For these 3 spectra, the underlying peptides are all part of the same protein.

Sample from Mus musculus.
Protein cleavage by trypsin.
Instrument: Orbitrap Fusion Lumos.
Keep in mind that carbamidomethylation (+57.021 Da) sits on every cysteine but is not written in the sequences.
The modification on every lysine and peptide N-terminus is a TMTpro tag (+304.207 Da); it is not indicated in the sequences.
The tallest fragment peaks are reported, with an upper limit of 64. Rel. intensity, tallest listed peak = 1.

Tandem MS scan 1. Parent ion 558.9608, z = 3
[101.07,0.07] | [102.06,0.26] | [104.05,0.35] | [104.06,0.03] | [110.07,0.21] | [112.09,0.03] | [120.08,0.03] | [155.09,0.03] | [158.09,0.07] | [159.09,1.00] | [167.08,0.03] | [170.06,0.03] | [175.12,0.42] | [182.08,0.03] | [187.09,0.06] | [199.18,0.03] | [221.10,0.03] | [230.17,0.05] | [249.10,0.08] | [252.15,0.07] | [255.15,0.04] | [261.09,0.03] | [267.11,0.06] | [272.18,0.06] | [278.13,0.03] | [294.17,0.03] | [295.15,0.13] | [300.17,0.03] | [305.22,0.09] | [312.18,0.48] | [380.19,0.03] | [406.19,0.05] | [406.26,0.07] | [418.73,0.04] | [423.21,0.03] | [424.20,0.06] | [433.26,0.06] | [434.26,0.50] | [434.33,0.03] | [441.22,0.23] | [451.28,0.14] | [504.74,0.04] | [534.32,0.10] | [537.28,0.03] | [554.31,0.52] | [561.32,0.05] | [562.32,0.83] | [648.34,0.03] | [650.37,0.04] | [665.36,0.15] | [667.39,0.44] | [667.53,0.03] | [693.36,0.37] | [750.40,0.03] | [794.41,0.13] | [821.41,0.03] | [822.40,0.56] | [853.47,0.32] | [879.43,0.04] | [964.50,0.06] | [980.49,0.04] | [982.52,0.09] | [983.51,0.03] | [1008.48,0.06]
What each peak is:
175.12 → y1
312.18 → y2
441.22 → y3
554.31 → y4
667.39 → y5
853.47 → y6
982.52 → y7
434.26 → b1
562.32 → b2
693.36 → b3
822.40 → b4
1008.48 → b5
158.09 → y1-17
294.17 → y2-18
295.15 → y2-17
423.21 → y3-18
424.20 → y3-17
537.28 → y4-17
650.37 → y5-17
418.73 → y6-17^2
964.50 → y7-18
406.26 → a1
534.32 → a2
665.36 → a3
794.41 → a4
980.49 → a5
249.10 → internal EH-18
261.09 → internal ME
267.11 → internal EH
272.18 → internal WL-28
300.17 → internal WL
380.19 → internal IEH
101.07 → imm. Q
102.06 → imm. E
104.05 → imm. M
110.07 → imm. H
112.09 → imm. R-17
159.09 → imm. W
305.22 → cleaved tag
ID: EQMEWLIEHR [very high, 99%]

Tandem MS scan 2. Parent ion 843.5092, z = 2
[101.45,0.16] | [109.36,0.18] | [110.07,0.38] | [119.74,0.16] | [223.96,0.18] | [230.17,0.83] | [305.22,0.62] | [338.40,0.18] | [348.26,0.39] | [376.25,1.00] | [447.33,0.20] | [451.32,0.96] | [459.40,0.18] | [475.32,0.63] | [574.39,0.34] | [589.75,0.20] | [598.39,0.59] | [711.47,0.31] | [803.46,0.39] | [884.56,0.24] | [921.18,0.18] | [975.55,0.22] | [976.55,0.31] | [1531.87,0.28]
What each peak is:
451.32 → y1
598.39 → y2
711.47 → y3
376.25 → b1
475.32 → b2
574.39 → b3
803.46 → b5
975.55 → b7
348.26 → a1
305.22 → cleaved tag
ID: AVVNDATIFK [very high, 99%]

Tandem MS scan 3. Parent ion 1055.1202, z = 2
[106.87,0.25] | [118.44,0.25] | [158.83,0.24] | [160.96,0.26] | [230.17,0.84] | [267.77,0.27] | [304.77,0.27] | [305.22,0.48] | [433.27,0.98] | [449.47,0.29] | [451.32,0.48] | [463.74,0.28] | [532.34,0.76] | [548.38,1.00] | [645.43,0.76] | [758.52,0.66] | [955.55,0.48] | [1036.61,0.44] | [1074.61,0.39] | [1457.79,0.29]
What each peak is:
451.32 → y1
548.38 → y2
433.27 → b1
532.34 → b2
645.43 → b3
758.52 → b4
1036.61 → b6
1457.79 → b10-17
305.22 → cleaved tag
ID: QVLLYDPQVNSPK [very high, 99%]

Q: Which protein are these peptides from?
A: Cullin-5 (Cul5, Q9D5V5).

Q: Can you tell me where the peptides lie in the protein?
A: AVVNDATIFK (375-384), QVLLYDPQVNSPK (646-658), EQMEWLIEHR (755-764).

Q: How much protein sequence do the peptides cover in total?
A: Coverage by residue: 33 of 780 (4%).